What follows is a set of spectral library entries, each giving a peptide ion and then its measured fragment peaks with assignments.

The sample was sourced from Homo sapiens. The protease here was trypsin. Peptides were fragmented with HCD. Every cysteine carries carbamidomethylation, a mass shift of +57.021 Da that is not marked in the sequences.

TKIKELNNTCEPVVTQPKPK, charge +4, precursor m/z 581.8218
• 101.071/0.11 = immonium Q
• 102.055/0.17 = immonium E
• 110.072/0.08
• 119.082/0.07
• 129.103/1.00 = y1-H2O
• 136.076/0.09
• 147.113/0.10 = y1
• 169.134/0.21 = int. PV-CO
• 173.128/0.06 = int. VT-CO
• 175.119/0.07
• 187.144/0.21
• 197.129/0.11 = int. PV
• 201.124/0.06 = int. VT
• 215.139/0.09
• 226.155/0.34 = y2-H2O
• 230.114/0.06 = int. TQ
• 230.150/0.15 = b2
• 240.134/0.06
• 244.166/0.33 = y2
• 262.086/0.06 = int. TC
• 290.081/0.06 = int. CE
• 343.234/0.08 = b3
• 349.714/0.07 = y6^2
• 399.248/0.07 = y7^2
• 469.314/0.49 = y4
• 497.309/0.23 = y9^2
• 521.799/0.08 = b9^2
• 556.313/0.06
• 575.312/0.08
• 601.815/0.09 = b10^2
• 620.831/0.06
• 657.332/0.10 = b11-H2O^2
• 666.336/0.46 = b11^2
• 698.421/0.37 = y6
• 714.862/0.12 = b12^2
• 750.903/0.06
• 755.392/0.06 = b13-H2O^2
• 764.397/0.17 = b13^2
• 797.489/0.34 = y7
• 993.611/0.14 = y9
ID confidence: 99%

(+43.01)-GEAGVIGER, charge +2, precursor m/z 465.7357
• 129.102/0.12
• 141.066/0.06
• 158.093/0.07 = y1-NH3
• 159.077/0.11 = int. GE-CO
• 169.097/0.09
• 171.113/0.06 = int. IG
• 175.119/0.31 = y1
• 183.113/0.06
• 186.124/0.06
• 187.071/0.31 = int. GE
• 187.144/0.08
• 197.092/0.08
• 199.181/0.10
• 200.139/0.22
• 213.051/0.05
• 214.119/0.27
• 227.175/0.07
• 228.134/0.12 = int. AGV
• 230.077/0.42 = b2
• 239.114/0.09
• 263.138/0.05
• 282.181/0.08
• 301.114/0.33 = b3
• 304.161/0.11 = y2
• 335.169/0.17
• 344.156/0.13 = y3-NH3
• 358.136/0.32 = b4
• 361.183/0.40 = y3
• 378.685/0.09
• 427.212/0.23
• 457.241/0.12 = y4-NH3
• 474.267/0.79 = y4
• 477.737/0.08
• 532.273/0.16
• 573.335/0.23 = y5
• 630.357/1.00 = y6
• 669.332/0.09
• 701.395/0.64 = y7
• 756.363/0.17
• 853.416/0.32
ID confidence: 99%

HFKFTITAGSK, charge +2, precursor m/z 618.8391
• 110.071/1.00 = immonium H
• 120.080/0.15 = immonium F
• 129.102/0.23 = y1-H2O
• 130.086/0.14 = y1-NH3
• 147.113/0.14 = y1
• 171.149/0.11
• 234.146/0.18 = y2
• 257.140/0.63 = a2
• 285.135/0.61 = b2
• 291.168/0.12 = y3
• 362.206/0.10 = y4
• 463.258/0.15 = y5
• 466.187/0.09
• 560.836/0.09
• 677.395/0.09 = y7
• 824.448/0.34 = y8
• 825.473/0.15
• 951.561/0.14
• 952.543/0.64 = y9
• 1099.612/0.30 = y10
ID confidence: 99%